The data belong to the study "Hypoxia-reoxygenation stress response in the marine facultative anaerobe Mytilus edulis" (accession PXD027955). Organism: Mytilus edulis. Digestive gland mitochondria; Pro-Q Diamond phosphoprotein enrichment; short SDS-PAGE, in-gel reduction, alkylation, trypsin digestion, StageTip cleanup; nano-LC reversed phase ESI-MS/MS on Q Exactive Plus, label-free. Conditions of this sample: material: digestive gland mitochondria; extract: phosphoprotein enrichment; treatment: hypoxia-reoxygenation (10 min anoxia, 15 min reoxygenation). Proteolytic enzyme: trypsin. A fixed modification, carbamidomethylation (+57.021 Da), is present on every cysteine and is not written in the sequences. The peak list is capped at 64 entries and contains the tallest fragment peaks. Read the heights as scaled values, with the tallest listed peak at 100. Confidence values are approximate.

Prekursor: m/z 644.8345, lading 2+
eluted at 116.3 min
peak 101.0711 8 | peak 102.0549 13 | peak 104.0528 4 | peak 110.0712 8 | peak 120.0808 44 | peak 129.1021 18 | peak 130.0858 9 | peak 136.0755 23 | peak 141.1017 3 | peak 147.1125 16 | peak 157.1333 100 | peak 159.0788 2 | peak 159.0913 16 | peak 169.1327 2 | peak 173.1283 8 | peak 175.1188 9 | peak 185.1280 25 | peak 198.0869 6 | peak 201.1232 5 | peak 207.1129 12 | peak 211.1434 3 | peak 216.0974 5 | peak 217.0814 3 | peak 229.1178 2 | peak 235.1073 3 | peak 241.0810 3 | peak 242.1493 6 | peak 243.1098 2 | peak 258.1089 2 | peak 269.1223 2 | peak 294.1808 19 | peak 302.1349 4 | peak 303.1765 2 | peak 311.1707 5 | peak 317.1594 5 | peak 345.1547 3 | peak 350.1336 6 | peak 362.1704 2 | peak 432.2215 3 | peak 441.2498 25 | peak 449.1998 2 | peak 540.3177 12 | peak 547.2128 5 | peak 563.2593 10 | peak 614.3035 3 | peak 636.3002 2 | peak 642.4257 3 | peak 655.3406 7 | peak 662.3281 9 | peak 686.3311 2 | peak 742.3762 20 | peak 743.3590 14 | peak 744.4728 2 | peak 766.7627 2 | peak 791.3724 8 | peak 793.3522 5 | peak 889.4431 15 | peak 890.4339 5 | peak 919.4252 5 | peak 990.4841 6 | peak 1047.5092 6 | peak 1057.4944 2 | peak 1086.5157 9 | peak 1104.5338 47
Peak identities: 147.1125 = y(1), 294.1808 = y(2), 441.2498 = y(3), 540.3177 = y(4), 655.3406 = y(5), 742.3762 = y(6), 889.4431 = y(7), 990.4841 = y(8), 1047.5092 = y(9), 1104.5338 = y(10), 185.1280 = b(2), 242.1493 = b(3), 129.1021 = y(1)-H2O, 130.0858 = y(1)-NH3, 1086.5157 = y(10)-H2O, 157.1333 = a(2), 198.0869 = internal-GGT-H2O, 207.1129 = internal-FS-CO, 216.0974 = internal-GGT, 235.1073 = internal-FS, 302.1349 = internal-SDV, 350.1336 = internal-FSD, 362.1704 = internal-DVF, 449.1998 = internal-FSDV, 120.0808 = imm. F
Top hit: ALGGTFSDVFFK (99%)
Molecular formula: C62H89N13O17
Matched intensity: 66%
Protein: NRT (MEDL_68682, A0A8S3VPR2)
Species: Mytilus edulis